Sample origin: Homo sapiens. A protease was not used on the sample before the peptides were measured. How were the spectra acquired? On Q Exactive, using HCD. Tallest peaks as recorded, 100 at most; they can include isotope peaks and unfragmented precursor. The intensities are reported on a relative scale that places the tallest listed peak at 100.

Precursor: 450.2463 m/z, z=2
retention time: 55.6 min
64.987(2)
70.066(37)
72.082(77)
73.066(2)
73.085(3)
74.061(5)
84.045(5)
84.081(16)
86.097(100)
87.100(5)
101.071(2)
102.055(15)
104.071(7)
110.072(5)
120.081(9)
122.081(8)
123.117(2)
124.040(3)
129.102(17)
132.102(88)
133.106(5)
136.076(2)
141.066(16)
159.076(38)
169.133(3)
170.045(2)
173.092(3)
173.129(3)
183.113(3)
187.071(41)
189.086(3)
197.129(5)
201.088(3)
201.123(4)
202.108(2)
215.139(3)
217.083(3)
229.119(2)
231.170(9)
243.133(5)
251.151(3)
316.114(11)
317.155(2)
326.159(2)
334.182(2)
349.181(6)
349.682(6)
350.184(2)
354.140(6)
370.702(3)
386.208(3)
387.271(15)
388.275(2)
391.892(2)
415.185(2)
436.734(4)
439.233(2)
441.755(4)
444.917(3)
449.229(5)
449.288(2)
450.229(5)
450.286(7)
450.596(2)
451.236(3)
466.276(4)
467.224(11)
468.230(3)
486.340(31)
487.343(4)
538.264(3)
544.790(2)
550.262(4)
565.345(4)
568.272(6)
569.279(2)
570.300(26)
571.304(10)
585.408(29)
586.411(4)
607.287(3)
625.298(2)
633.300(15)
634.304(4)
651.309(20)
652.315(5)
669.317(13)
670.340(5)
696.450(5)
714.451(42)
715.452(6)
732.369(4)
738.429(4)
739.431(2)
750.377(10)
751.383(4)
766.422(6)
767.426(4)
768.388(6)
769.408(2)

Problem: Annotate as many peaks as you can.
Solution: 132.102 -> y1, 231.170 -> y2, 217.083 -> b2, 354.140 -> b3, 467.224 -> b4, 568.272 -> b5, 669.317 -> b6, 768.388 -> b7, 550.262 -> b5-H2O, 651.309 -> b6-H2O, 326.159 -> b6-H2O^2+, 750.377 -> b7-H2O, 74.061 -> a1, 189.086 -> a2, 439.233 -> a4, 173.129 -> TV-CO internal, 183.113 -> TV-H2O internal, 197.129 -> LT-H2O internal, 201.123 -> TV internal, 215.139 -> LT internal, 251.151 -> HL internal, 72.082 -> immonium V, 86.097 -> immonium L/I, 110.072 -> immonium H, 73.085 -> immonium V isotope, 87.100 -> immonium L/I isotope, 133.106 -> y1 isotope, 468.230 -> b4 isotope, 569.279 -> b5 isotope, 652.315 -> b6-H2O isotope, 751.383 -> b7-H2O isotope

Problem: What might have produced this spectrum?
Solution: TDHLTTVL
Match probability: 0.95
Likely interfering peptide: GEEVVRVL [z=2] - 187.071 -> b2, 316.114 -> b3, 387.271 -> y3, 415.185 -> b4, 486.340 -> y4, 585.408 -> y5, 714.451 -> y6